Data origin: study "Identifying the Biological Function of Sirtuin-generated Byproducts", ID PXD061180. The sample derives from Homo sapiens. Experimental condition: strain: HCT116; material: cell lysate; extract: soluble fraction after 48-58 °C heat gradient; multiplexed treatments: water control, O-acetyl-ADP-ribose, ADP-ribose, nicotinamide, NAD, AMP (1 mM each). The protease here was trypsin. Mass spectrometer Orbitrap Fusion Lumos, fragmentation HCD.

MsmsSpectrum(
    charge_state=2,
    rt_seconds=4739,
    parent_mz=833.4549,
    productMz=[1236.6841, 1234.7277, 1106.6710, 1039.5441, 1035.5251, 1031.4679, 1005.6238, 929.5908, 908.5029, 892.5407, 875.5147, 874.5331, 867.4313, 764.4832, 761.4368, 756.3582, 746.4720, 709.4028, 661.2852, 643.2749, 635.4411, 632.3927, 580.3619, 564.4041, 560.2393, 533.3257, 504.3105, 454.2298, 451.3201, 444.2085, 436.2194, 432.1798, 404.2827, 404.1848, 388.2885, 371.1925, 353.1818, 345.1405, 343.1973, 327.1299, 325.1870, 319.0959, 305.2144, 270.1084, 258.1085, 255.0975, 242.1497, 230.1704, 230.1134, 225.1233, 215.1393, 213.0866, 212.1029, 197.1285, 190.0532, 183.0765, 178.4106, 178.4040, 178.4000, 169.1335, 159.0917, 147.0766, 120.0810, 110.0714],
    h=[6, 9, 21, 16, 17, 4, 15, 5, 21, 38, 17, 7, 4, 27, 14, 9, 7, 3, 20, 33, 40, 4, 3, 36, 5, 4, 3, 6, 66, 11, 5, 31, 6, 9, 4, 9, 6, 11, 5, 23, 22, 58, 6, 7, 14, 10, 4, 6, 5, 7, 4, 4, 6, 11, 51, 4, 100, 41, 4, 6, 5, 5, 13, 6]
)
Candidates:
1. (ac)-M(ox)ELQTLQEALK(tmtpro), 99%
Modified residues: acetylation on the N-terminus, oxidation on M1 and a TMTpro tag on K11
Molecular formula: C66[13C]7H125N15[15N]2O24S
Precursor error: -1.6 ppm
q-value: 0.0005
From protein: PHD finger protein 21A (PHF21A, Q96BD5)
Protein's organism: Homo sapiens
Measured neutral mass: 1664.895 Da
Order not shown by the fragments: none
Explained peaks: b1 190.0532, internal TL-H2O 197.1285, internal QT-H2O 212.1029, internal TL 215.1393, internal QT 230.1134, internal LQ 242.1497, b2-CH4SO 255.0975, internal QE 258.1085, intact tag 305.2144, b2 319.0959, internal LQT-H2O 325.1870, internal LQT 343.1973, internal ELQ-H2O 353.1818, internal ELQ 371.1925, a3 404.1848, b3 432.1798, y1 451.3201, b4 560.2393, y2 564.4041, y3 635.4411, b5-H2O 643.2749, b5 661.2852, y4-H2O 746.4720, b6-H2O 756.3582, y4 764.4832, y5-H2O 874.5331, y5-NH3 875.5147, y5 892.5407, y6 1005.6238, b8 1031.4679, y7 1106.6710, y8 1234.7277